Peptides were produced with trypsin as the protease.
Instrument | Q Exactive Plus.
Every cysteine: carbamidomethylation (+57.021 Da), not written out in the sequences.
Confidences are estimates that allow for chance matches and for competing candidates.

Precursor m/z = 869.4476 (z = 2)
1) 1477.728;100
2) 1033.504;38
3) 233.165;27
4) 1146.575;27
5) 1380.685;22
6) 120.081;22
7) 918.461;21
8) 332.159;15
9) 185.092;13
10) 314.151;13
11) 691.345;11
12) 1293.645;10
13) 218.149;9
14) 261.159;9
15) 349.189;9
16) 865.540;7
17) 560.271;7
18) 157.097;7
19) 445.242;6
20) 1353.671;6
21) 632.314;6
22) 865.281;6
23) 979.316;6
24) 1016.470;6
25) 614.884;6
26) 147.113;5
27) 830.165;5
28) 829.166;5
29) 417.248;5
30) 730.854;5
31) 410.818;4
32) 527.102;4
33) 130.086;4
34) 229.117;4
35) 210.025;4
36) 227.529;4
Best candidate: FLPSFIDNIDNLMAK
Chance of being right: 99%
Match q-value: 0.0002; Neutral mass: 1736.881 Da; Order not shown by the fragments: F1-L2, N8-I9, D10-L12
Fragment assignments: 147.113 -> y1; 218.149 -> y2; 349.189 -> y3; 691.345 -> y6; 918.461 -> y8; 1033.504 -> y9; 1146.575 -> y10; 1293.645 -> y11; 1380.685 -> y12; 1477.728 -> y13; 261.159 -> b2; 445.242 -> b4; 130.086 -> y1-NH3; 332.159 -> y3-NH3; 1016.470 -> y9-NH3; 730.854 -> y13-NH3^2; 233.165 -> a2; 417.248 -> a4; 157.097 -> internal PS-CO; 185.092 -> internal PS; 229.117 -> internal ID; 560.271 -> internal PSFID; 120.081 -> immonium F